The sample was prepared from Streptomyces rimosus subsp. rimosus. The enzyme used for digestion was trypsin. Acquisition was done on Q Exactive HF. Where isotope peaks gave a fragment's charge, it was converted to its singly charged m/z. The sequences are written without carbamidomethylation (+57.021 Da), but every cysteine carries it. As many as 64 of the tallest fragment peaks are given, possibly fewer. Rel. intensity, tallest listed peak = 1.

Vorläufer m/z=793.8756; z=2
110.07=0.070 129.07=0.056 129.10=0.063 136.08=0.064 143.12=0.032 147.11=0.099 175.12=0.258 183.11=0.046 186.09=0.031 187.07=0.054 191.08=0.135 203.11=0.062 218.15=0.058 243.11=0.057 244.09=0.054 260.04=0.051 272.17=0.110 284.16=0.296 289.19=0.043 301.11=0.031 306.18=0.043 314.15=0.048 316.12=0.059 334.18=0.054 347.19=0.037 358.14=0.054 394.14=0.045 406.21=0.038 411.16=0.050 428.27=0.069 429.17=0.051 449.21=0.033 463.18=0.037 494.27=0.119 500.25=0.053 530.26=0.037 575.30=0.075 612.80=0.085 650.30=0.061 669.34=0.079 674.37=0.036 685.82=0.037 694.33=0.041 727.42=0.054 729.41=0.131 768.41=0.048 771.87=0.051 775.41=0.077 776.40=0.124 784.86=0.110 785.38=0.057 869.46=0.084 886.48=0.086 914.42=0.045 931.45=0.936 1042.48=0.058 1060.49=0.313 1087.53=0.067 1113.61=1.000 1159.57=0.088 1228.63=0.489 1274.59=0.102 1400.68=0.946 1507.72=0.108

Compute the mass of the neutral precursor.
By the relation M = (m/z − 1.00728) × 2, M is 1585.737 Da.

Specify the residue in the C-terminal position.
Arginine (R)

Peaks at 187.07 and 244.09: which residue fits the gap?
The gap comes to 57.02. The residue that fits is glycine (G), residue mass 57.02.

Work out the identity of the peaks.
y10 1113.61
y13 1400.68
y11 1228.63
y1 175.12
p-H2O(2+) 784.86
y2 272.17
y7 886.48
y7-NH3 869.46
y5-NH3 669.34
y3 428.27
b2 187.07
b3 244.09

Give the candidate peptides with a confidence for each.
ADGDDGGLTVEERPR - 99%

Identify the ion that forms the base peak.
m/z 1113.61 is labelled y10, which refers to the last 10 residues (GGLTVEERPR), charge 1+.

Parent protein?
DUF308 domain-containing protein (SRIMR7_30390, A0ABY3Z8T5), residues 97 to 111.